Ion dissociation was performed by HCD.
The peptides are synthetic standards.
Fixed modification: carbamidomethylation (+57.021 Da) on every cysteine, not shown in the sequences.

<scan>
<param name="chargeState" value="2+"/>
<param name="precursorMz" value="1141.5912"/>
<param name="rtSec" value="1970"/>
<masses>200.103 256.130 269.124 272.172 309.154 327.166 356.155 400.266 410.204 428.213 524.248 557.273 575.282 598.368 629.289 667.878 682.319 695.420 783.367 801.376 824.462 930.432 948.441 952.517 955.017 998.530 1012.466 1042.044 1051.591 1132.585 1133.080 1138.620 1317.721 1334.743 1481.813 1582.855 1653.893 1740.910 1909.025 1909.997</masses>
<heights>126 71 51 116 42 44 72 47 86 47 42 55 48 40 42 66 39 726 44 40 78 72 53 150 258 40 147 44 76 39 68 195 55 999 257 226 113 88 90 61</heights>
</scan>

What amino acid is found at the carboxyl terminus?
The residue is arginine (R).

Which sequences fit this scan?
AQSSPASATFPVSVQEPPTKPR (confidence 0.99)

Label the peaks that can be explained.
200.103 b2+ | 256.130 SPA internal | 269.124 b3-H2O+ | 272.172 y2+ | 327.166 PASA internal | 356.155 b4-H2O+ | 400.266 y3+ | 428.213 PASAT internal | 524.248 b6-H2O+ | 575.282 PASATF internal | 598.368 y5+ | 629.289 b7+ | 667.878 y12++ | 682.319 b8-H2O+ | 695.420 y6+ | 783.367 b9-H2O+ | 801.376 b9+ | 824.462 y7+ | 930.432 b10-H2O+ | 948.441 b10+ | 952.517 y8+ | 955.017 y18++ | 998.530 y19++ | 1042.044 y20++ | 1051.591 y9+ | 1132.585 precursor-H2O++ | 1133.080 precursor-NH3++ | 1138.620 y10+ | 1317.721 y12-NH3+ | 1334.743 y12+ | 1481.813 y13+ | 1582.855 y14+ | 1653.893 y15+ | 1909.025 y18+

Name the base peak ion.
The signal at m/z 1334.743 is annotated y12+: the last 12 residues (PVSVQEPPTKPR), charge 1+.

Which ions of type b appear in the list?
b2, b7, b9 and b10.

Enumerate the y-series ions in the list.
y2, y3, y5, y6, y7, y8, y9, y10, y12, y13, y14, y15, y18, y19 and y20.

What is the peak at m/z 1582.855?
At m/z 1582.855: y14+, corresponding to the last 14 residues (TFPVSVQEPPTKPR), charge 1+.